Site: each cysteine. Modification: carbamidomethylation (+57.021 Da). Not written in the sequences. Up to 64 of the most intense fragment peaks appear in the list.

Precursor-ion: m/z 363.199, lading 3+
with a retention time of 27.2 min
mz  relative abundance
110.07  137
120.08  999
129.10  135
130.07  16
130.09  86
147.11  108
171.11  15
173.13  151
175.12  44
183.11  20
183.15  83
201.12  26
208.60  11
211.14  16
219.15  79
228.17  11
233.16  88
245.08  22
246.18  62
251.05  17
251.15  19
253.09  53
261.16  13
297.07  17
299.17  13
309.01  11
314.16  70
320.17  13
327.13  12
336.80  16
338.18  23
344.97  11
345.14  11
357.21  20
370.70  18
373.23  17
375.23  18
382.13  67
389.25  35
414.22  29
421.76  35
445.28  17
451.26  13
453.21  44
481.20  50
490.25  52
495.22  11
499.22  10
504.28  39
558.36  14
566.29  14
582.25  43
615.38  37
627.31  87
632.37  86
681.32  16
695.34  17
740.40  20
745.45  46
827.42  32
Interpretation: FLSLHDEVK (99%)
PTMs: none
Formula: C50H78N12O15
Calculated monoisotopic mass: 1086.5710 Da
Intensity explained: 76%
Cleavages seen: 7 of 8
Residues whose order the peaks leave open: F1-L2
Assignments: 110.07 [H immonium], 120.08 [F immonium], 129.10 [y_1-H2O], 130.09 [y_1-NH3], 147.11 [y_1], 173.13 [LS-CO internal], 183.11 [LS-H2O internal], 201.12 [LS internal], 228.17 [y_2-H2O], 233.16 [a_2], 245.08 [DE internal], 246.18 [y_2], 251.15 [LH internal], 253.09 [HD internal], 261.16 [b_2], 314.16 [y_5++], 320.17 [SLH-H2O internal], 338.18 [SLH internal], 357.21 [y_3-H2O], 370.70 [y_6++], 375.23 [y_3], 382.13 [HDE internal], 414.22 [y_7++], 451.26 [LSLH internal], 453.21 [SLHD internal], 481.20 [HDEV internal], 490.25 [y_4], 495.22 [LHDE internal], 627.31 [y_5], 695.34 [b_6-H2O], 740.40 [y_6], 827.42 [y_7]

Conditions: The proteins were cleaved with trypsin. Fragment spectra were generated by HCD and measured on Q Exactive.